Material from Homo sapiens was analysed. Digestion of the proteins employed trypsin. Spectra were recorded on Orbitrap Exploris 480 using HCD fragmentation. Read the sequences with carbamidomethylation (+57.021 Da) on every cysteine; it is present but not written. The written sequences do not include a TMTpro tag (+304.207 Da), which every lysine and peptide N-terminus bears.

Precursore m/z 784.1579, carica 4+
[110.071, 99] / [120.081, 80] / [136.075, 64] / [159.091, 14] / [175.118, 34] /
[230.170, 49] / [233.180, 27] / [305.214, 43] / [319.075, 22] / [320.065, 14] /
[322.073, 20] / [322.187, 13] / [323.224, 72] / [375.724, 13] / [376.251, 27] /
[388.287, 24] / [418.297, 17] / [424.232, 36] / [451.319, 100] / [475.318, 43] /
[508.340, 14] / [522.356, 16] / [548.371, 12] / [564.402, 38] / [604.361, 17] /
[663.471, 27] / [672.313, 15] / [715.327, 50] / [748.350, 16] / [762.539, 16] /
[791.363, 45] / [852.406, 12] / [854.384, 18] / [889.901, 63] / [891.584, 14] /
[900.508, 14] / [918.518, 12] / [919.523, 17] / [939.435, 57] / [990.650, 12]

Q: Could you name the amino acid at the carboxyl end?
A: Lysine, i.e. K.

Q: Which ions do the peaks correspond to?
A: 451.319 is y1; 564.402 is y2; 663.471 is y3; 762.539 is y4; 891.584 is y5; 990.650 is y6; 424.232 is b5 2+; 854.384 is b13 2+; 889.901 is b14 2+; 939.435 is b15 2+; 672.313 is b16 3+; 715.327 is b17 3+; 748.350 is b18 3+; 791.363 is b19 3+; 110.071 is imm H; 305.214 is intact tag

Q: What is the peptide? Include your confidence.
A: VGDRN[Deamidated]TEQ[Deamidated]EEGGEAVHEVEVVIK
Est. probability: 95%

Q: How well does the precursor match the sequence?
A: The calculated m/z is 784.1591, so the error is -1.5 ppm.

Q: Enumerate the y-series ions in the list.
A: y1, y2, y3, y4, y5 and y6.